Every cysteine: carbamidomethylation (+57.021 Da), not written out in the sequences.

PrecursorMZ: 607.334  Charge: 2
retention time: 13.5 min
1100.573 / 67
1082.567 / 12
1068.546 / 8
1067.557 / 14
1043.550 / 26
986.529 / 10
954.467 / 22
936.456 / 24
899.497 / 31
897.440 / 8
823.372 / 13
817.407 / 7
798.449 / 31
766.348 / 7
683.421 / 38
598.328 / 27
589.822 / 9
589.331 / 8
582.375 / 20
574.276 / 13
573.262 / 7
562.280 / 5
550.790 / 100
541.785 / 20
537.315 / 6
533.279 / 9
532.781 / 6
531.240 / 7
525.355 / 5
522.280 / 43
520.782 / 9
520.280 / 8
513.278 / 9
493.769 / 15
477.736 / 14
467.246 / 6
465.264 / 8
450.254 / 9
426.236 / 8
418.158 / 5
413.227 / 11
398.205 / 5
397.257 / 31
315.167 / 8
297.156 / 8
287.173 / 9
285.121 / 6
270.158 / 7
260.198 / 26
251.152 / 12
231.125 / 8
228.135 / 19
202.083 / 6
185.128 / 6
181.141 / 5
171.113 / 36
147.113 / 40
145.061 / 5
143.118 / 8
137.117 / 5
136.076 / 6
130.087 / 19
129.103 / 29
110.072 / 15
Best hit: IGGSTDTGKHIK (confidence 0.99)
Mods: none; Explained intensity: 81%; Taxon: Homo sapiens; Precursor neutral mass: 1212.653 Da; Order not fixed by the main ion series: none
Fragment assignments:
1100.573 / 67 "y_11"
1082.567 / 12 "y_11-H2O"
1068.546 / 8 "?"
1067.557 / 14 "b_11"
1043.550 / 26 "y_10"
986.529 / 10 "y_9"
954.467 / 22 "b_10"
936.456 / 24 "b_10-H2O"
899.497 / 31 "y_8"
897.440 / 8 "?"
823.372 / 13 "?"
817.407 / 7 "b_9"
798.449 / 31 "y_7"
766.348 / 7 "?"
683.421 / 38 "y_6"
598.328 / 27 "parent-H2O^2+"
589.822 / 9 "?"
589.331 / 8 "?"
582.375 / 20 "y_5"
574.276 / 13 "?"
573.262 / 7 "?"
562.280 / 5 "?"
550.790 / 100 "y_11^2+"
541.785 / 20 "y_11-H2O^2+"
537.315 / 6 "?"
533.279 / 9 "?"
532.781 / 6 "?"
531.240 / 7 "b_6"
525.355 / 5 "y_4"
522.280 / 43 "y_10^2+"
520.782 / 9 "?"
520.280 / 8 "?"
513.278 / 9 "y_10-H2O^2+"
493.769 / 15 "y_9^2+"
477.736 / 14 "b_10^2+"
467.246 / 6 "?"
465.264 / 8 "?"
450.254 / 9 "y_8^2+"
426.236 / 8 "?"
418.158 / 5 "?"
413.227 / 11 "?"
398.205 / 5 "b_5-H2O"
397.257 / 31 "y_3"
315.167 / 8 "b_4"
297.156 / 8 "b_4-H2O"
287.173 / 9 "a_4"
285.121 / 6 "?"
270.158 / 7 "?"
260.198 / 26 "y_2"
251.152 / 12 "int. HI"
231.125 / 8 "?"
228.135 / 19 "b_3"
202.083 / 6 "int. GGS"
185.128 / 6 "?"
181.141 / 5 "?"
171.113 / 36 "b_2"
147.113 / 40 "y_1"
145.061 / 5 "int. GS"
143.118 / 8 "a_2"
137.117 / 5 "?"
136.076 / 6 "?"
130.087 / 19 "y_1-NH3"
129.103 / 29 "y_1-H2O"
110.072 / 15 "imm(H)"

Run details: The sample was prepared from Homo sapiens. Sample details: extract: whole proteome; method: triplex SILAC (light/medium/heavy), basic reversed-phase fractionation, Q Exactive; silac mix: light DMSO, medium lenalidomide 1 uM, heavy lenalidomide 10 uM; fraction: 13. Proteolytic enzyme: trypsin. Fragment ions were generated by HCD.